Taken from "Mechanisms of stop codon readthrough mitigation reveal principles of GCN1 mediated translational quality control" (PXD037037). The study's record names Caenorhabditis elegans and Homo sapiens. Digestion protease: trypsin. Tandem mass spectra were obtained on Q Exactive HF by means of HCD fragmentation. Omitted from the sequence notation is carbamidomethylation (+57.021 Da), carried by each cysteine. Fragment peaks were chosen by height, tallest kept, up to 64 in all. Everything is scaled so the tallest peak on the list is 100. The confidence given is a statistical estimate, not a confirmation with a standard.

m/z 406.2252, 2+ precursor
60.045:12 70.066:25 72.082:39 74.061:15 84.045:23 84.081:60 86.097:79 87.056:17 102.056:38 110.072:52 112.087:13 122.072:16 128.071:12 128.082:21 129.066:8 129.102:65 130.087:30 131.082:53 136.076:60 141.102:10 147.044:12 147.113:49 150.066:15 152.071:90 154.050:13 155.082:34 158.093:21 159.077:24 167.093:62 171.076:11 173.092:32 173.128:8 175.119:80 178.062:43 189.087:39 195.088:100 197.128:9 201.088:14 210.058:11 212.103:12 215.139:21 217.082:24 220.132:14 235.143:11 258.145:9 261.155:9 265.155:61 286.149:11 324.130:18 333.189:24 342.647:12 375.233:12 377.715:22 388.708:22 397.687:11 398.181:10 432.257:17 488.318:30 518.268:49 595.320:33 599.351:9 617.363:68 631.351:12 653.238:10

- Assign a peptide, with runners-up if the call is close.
  GHELTVR, good, 95%

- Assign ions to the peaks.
  175.119  y(1)
375.233  y(3)
488.318  y(4)
617.363  y(5)
377.715  y(6) 2+
195.088  b(2)
324.130  b(3)
158.093  y(1)-NH3
599.351  y(5)-H2O
167.093  a(2)
72.082  immonium V
74.061  immonium T
84.045  immonium E-H2O
86.097  immonium L/I
102.056  immonium E
110.072  immonium H
112.087  immonium R-NH3

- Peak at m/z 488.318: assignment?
  m/z 488.318 is identified as y(4), representing the last 4 residues (LTVR), charge 1+.